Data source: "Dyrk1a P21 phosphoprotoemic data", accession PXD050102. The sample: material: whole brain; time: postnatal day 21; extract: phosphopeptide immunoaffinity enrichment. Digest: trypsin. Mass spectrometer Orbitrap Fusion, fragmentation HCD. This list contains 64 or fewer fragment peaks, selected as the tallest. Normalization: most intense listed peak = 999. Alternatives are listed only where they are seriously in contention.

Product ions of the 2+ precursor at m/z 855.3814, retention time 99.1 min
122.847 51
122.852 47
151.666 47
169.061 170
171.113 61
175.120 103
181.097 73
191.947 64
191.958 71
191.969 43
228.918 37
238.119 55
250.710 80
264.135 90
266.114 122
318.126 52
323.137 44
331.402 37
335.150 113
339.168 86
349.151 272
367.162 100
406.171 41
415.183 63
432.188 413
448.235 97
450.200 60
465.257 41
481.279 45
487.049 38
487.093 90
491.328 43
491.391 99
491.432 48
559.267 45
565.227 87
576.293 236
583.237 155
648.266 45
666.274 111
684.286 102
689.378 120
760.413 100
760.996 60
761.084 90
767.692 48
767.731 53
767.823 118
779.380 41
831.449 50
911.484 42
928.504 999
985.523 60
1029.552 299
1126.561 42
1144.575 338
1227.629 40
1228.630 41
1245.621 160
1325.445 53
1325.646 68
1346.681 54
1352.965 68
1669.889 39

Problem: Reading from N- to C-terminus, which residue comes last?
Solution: R, that is, arginine.

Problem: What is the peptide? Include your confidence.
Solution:
- [Acetyl]-S[Phospho]GPTTDTPAAIQIC[Carbamidomethyl]R	confident, 99%

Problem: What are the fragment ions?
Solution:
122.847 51 ?
122.852 47 ?
151.666 47 ?
169.061 170 b_2-98
171.113 61 ?
175.120 103 y_1
181.097 73 ?
191.947 64 ?
191.958 71 ?
191.969 43 ?
228.918 37 ?
238.119 55 ?
250.710 80 ?
264.135 90 ?
266.114 122 b_3-98
318.126 52 y_2-17
323.137 44 ?
331.402 37 ?
335.150 113 y_2
339.168 86 ?
349.151 272 ?
367.162 100 b_4-98
406.171 41 ?
415.183 63 internal PTTD
432.188 413 ?
448.235 97 y_3
450.200 60 ?
465.257 41 ?
481.279 45 internal PAAIQ
487.049 38 ?
487.093 90 ?
491.328 43 ?
491.391 99 ?
491.432 48 ?
559.267 45 y_4-17
565.227 87 ?
576.293 236 y_4
583.237 155 b_6-98
648.266 45 ?
666.274 111 ?
684.286 102 b_7-98
689.378 120 y_5
760.413 100 y_6
760.996 60 ?
761.084 90 ?
767.692 48 ?
767.731 53 ?
767.823 118 ?
779.380 41 ?
831.449 50 y_7
911.484 42 y_8-17
928.504 999 y_8
985.523 60 ?
1029.552 299 y_9
1126.561 42 y_10-18
1144.575 338 y_10
1227.629 40 y_11-18
1228.630 41 y_11-18+i
1245.621 160 y_11
1325.445 53 ?
1325.646 68 ?
1346.681 54 y_12
1352.965 68 ?
1669.889 39 ?